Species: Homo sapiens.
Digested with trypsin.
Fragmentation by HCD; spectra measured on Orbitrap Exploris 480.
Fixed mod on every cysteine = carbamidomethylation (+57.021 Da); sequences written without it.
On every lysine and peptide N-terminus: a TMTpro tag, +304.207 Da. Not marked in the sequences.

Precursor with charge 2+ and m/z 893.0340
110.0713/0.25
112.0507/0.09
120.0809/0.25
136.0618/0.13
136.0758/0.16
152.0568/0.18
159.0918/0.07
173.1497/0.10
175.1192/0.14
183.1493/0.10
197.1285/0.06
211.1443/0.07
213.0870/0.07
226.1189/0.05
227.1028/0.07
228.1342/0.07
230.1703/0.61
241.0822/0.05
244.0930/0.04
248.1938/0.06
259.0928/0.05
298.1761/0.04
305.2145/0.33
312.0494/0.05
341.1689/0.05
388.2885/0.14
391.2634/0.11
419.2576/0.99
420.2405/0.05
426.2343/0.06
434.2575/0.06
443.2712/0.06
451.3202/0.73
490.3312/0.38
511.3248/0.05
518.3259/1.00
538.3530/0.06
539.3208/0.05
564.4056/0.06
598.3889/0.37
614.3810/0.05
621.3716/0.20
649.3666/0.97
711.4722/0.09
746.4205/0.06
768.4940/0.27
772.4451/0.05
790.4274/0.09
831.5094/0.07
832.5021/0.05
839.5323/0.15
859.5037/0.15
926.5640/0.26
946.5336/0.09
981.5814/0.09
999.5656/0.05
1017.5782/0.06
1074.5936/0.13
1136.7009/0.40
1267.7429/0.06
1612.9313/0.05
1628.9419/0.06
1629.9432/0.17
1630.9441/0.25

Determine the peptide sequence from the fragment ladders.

A precursor at m/z 893.0340 with charge 2+ means a neutral mass of 1784.053 Da.

y-ion series, C-terminus onward, starting at 19.018 (water plus a proton):
y1 451.3202: +432.3024 = K(+304.21)
y2 598.3889: +147.0687 = F
y3 711.4722: +113.0833 = L/I
y4 768.4940: +57.0218 = G
y5 839.5323: +71.0383 = A
y6 926.5640: +87.0317 = S
y8 1136.7009: +210.1369 = perhaps L/I + P (order unknown)
y9 1267.7429: +131.0420 = M
How far from the last y ion to MH+? 517.32 = perhaps G + R, or N + V, after taking off the terminal +304.21 (order unknown)

b series, N-terminal end first, starting from the mass of a proton (1.007):
b1 419.2576: +418.2503 = N with the terminal +304.21
b2 518.3259: +99.0683 = V
b3 649.3666: +131.0407 = M
b4 746.4205: +97.0539 = P
b5 859.5037: +113.0832 = L/I
b6 946.5336: +87.0299 = S
b7 1017.5782: +71.0446 = A
b8 1074.5936: +57.0154 = G
The gap from the last b ion to the whole peptide (MH+, less water) is 692.46, which corresponds to a gap, not read here

The peptide matched here is NVMPLSAGLFK; its mass is calculated as 1784.052 Da. These steps cannot tell L from I.

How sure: 99%
Peak assignments:
| m/z | ion |
|---|---|
| 451.3202 | y1 |
| 598.3889 | y2 |
| 711.4722 | y3 |
| 768.4940 | y4 |
| 839.5323 | y5 |
| 926.5640 | y6 |
| 1136.7009 | y8 |
| 1267.7429 | y9 |
| 419.2576 | b1 |
| 518.3259 | b2 |
| 649.3666 | b3 |
| 746.4205 | b4 |
| 859.5037 | b5 |
| 946.5336 | b6 |
| 1017.5782 | b7 |
| 1074.5936 | b8 |
| 511.3248 | y7-H2O++ |
| 999.5656 | b7-H2O |
| 391.2634 | a1 |
| 490.3312 | a2 |
| 621.3716 | a3 |
| 831.5094 | a5 |
| 183.1493 | PL-CO internal |
| 211.1443 | PL internal |
| 298.1761 | PLS internal |
| 426.2343 | PLSAG internal |
| 539.3208 | PLSAGL internal |
| 120.0809 | F immonium |
| 305.2145 | tag ion |